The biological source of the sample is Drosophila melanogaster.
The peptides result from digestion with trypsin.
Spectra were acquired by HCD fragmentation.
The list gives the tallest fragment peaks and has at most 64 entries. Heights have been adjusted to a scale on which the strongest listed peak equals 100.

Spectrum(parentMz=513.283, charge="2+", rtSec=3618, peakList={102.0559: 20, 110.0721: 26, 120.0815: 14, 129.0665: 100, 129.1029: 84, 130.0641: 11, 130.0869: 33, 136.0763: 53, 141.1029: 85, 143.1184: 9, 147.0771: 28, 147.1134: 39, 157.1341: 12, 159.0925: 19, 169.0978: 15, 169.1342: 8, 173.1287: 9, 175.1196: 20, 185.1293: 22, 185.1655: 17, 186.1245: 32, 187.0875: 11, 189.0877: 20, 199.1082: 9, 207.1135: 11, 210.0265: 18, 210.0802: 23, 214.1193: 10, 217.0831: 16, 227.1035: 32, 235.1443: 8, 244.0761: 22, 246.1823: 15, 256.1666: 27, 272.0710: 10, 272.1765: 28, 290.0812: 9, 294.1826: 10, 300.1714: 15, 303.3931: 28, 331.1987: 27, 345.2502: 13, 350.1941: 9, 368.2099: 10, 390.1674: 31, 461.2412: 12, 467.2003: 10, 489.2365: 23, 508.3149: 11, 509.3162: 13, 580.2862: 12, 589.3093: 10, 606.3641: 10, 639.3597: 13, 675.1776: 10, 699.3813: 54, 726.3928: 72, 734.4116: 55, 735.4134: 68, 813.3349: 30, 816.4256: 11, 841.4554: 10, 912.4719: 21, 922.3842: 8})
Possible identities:
  IWSAGHNLK	almost certain
Explained intensity: 23% | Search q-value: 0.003 | Protein match: Enoyl-CoA hydratase domain-containing protein 3, mitochondrial (Dmel\CG6984, Q7K1C3)
Annotated peaks: y1-H2O 129.1029, y7 726.3928, y1 147.1134, y1-NH3 130.0869, a2 272.1765, imm H 110.0721, y8 912.4719, imm W 159.0925, b2 300.1714, y6 639.3597